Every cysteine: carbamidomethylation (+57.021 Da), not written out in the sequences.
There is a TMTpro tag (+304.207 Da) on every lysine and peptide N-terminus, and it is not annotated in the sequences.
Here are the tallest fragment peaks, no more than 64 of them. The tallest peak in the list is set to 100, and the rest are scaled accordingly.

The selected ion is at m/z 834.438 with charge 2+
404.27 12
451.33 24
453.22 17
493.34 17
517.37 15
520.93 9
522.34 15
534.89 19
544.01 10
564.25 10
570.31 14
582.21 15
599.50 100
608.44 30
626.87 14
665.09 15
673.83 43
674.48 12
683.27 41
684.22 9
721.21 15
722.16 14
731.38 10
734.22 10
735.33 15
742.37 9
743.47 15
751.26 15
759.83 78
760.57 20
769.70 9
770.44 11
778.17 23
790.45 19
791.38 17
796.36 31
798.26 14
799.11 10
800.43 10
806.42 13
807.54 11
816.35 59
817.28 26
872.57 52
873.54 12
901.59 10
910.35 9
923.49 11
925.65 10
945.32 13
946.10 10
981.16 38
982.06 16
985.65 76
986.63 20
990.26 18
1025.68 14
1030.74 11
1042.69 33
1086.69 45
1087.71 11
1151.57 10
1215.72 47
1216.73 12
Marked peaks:
- 453.22: y4
- 582.21: y5 +E
- 683.27: y6 +T
- 796.36: y7 +L
- 1151.57: y10 +NQI
- 404.27: b1 +V
- 517.37: b2 +I
- 872.57: b5 +NQI
- 985.65: b6 +L
- 1086.69: b7 +T
- 1215.72: b8 +E
- 742.37: b4-NH3
- 684.22: y6 isotope
- 873.54: b5 isotope
- 986.63: b6 isotope
- 1087.71: b7 isotope
- 1216.73: b8 isotope
Candidate sequences:
1) VINQILTEMDGM - 99%
Protein match: Transitional endoplasmic reticulum ATPase (VCP, P55072) | Protein positions: 600-611 | Taxon: Homo sapiens | Precursor neutral mass: 1666.861 Da | Order not fixed by the main ion series: N3-I5, M9-M12

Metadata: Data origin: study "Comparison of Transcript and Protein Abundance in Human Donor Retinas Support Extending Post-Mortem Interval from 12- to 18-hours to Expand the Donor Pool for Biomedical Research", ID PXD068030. The sample material stems from Homo sapiens. Sample details: material: retina (macular punch inferior to fovea); mixed in multiplex: post-mortem interval 12 h and 18 h, 7 donors; fraction: high pH fraction 27% acetonitrile. The protease used was trypsin. Which instrument and fragmentation? Orbitrap Eclipse and CID. Fragment masses are of low resolution, good to about 0.5 m/z.